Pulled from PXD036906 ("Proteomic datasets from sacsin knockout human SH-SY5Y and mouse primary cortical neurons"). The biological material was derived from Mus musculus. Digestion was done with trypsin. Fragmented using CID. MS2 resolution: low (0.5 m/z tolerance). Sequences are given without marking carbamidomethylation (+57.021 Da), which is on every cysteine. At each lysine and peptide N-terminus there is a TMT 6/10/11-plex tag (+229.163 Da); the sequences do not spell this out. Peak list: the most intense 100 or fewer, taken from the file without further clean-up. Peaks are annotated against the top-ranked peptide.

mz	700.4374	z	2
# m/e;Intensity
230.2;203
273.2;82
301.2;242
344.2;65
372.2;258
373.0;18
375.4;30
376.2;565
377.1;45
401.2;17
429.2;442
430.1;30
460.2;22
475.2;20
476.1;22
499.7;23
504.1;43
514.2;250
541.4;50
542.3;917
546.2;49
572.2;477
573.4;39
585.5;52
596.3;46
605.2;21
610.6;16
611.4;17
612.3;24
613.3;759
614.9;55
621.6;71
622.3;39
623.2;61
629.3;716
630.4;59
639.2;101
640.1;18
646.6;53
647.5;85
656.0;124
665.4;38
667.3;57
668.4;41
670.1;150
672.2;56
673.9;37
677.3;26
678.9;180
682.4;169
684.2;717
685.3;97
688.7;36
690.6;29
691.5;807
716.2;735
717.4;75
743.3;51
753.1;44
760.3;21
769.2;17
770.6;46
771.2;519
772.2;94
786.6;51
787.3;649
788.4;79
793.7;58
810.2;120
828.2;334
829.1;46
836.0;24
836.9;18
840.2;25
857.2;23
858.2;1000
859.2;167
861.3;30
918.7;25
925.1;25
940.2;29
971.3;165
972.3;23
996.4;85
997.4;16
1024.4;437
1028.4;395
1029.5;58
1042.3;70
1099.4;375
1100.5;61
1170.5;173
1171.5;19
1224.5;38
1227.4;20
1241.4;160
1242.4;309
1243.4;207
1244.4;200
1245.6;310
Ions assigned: a1 = 273.2; b1 = 301.2; a2 = 344.2; b2 = 372.2; b2 isotope = 373.0; y1 = 376.2; y1 isotope = 377.1; b3 = 429.2; b3 isotope = 430.1; y2 = 475.2; a4 = 514.2; b4 = 542.3; y3 = 572.2; y3 isotope = 573.4; b5 = 613.3; y4 = 629.3; y4 isotope = 630.4; b6 = 684.2; b6 isotope = 685.3; parent-H2O++ = 691.5; y5 = 716.2; y5 isotope = 717.4; b7-H2O = 753.1; b7 = 771.2; b7 isotope = 772.2; y6 = 787.3; y6 isotope = 788.4; b8-H2O = 810.2; b8 = 828.2; b8 isotope = 829.1; y7 = 858.2; y7 isotope = 859.2; y8 = 971.3; y8 isotope = 972.3; a10 = 996.4; b10 = 1024.4; y9 = 1028.4; y9 isotope = 1029.5; y10 = 1099.4; y10 isotope = 1100.5
Matches:
* AAGIAASGPVK [very strong, 99%]
Explained intensity: 75% | Bonds covered: 10 of 10 | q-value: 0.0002 | Observed mass: 1398.860 Da | Termini: one end was not made by the enzyme | Residues whose order the peaks leave open: none